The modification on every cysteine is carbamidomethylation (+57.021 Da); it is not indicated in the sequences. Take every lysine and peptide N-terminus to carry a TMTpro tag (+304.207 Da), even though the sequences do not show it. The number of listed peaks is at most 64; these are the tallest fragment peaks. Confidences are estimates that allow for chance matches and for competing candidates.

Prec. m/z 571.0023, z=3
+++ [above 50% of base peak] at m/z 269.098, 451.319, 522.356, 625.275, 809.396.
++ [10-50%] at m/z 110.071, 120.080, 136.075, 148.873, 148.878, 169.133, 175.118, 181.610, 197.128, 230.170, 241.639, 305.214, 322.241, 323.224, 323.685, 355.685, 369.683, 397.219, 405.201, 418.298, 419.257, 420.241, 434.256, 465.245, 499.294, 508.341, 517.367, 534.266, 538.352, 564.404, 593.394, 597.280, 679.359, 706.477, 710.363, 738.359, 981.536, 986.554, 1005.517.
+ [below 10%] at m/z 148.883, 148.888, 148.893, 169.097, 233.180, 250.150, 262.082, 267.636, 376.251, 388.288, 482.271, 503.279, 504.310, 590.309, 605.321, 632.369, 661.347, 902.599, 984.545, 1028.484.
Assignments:
- y1, 451.319
- b4, 809.396
- b2, 625.275
- y2, 522.356
- y3, 593.394
- cleaved tag, 305.214
- b3, 738.359
- y4, 706.477
- b1, 465.245
- a3, 710.363
- a2, 597.280
- b6, 1005.517
- y6, 902.599
Hits:
#1 CCIAPVLAAK (confident, 99%)
Modifications: only the fixed ones | Calculated monoisotopic mass: 1709.9818 Da | Error: +1.9 ppm | Bond coverage: 8 of 9 | Organism: Homo sapiens | Precursor neutral mass: 1709.985 Da | Peptide ends: one end was not made by the enzyme | Order not fixed by the main ion series: P5-V6

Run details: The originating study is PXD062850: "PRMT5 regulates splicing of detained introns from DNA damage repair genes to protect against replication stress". Organism(s): Homo sapiens. Experimental condition: material: Merkel cell carcinoma cells. Proteolysis: trypsin. Spectra were acquired by HCD fragmentation; the instrument was Orbitrap Eclipse.